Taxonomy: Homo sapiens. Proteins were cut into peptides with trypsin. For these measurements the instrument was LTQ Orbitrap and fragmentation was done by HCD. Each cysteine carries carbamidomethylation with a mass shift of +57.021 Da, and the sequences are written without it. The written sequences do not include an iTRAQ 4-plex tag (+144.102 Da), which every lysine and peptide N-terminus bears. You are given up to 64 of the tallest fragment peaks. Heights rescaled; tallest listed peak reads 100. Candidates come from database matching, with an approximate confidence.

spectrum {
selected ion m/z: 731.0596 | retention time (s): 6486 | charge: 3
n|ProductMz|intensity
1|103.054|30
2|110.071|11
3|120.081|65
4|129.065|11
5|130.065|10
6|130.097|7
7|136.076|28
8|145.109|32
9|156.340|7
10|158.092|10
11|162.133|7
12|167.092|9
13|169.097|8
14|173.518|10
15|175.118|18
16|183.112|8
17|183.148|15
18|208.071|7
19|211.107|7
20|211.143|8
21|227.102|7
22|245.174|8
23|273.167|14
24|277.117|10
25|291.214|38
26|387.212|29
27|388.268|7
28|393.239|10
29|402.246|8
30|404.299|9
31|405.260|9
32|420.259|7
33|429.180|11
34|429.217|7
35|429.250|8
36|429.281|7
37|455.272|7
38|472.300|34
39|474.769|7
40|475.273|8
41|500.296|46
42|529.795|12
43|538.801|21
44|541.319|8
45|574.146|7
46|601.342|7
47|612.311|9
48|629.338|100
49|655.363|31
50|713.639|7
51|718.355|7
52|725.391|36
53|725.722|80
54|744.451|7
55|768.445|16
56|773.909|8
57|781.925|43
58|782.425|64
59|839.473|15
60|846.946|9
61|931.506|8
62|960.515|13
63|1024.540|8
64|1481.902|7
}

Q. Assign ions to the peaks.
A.
immonium F: 120.081
immonium Y: 136.076
tag ion: 145.109
y1-NH3: 158.092
y1: 175.118
int PL-CO: 183.148
int PL: 211.143
int EP: 227.102
a1: 245.174
b1: 273.167
int FE: 277.117
b2: 387.212
y6^2: 393.239
a3: 472.300
y7^2: 474.769
y7^2 isotope: 475.273
b3: 500.296
y8^2: 538.801
y4-NH3: 541.319
a4: 601.342
b4-NH3: 612.311
b4: 629.338
y5-NH3: 655.363
parent-NH3^3: 725.391
parent-NH3^3 isotope: 725.722
y6-NH3: 768.445
y12^2: 781.925
y12^2 isotope: 782.425
b6: 839.473
y7-NH3: 931.506

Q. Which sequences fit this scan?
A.
1) QNLEPLFEQYINNLRR (99%)

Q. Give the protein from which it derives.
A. Keratin, type II cytoskeletal 5 (KRT5, P13647), residues 213 to 228; the same sequence is also encoded elsewhere (other genes: 3).

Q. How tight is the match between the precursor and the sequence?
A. The theoretical value, m/z 731.0629, yields a relative error of -4.5 ppm.

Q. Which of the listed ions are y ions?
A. y1, y6, y7, y8 and y12.

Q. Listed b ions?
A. b1, b2, b3, b4 and b6.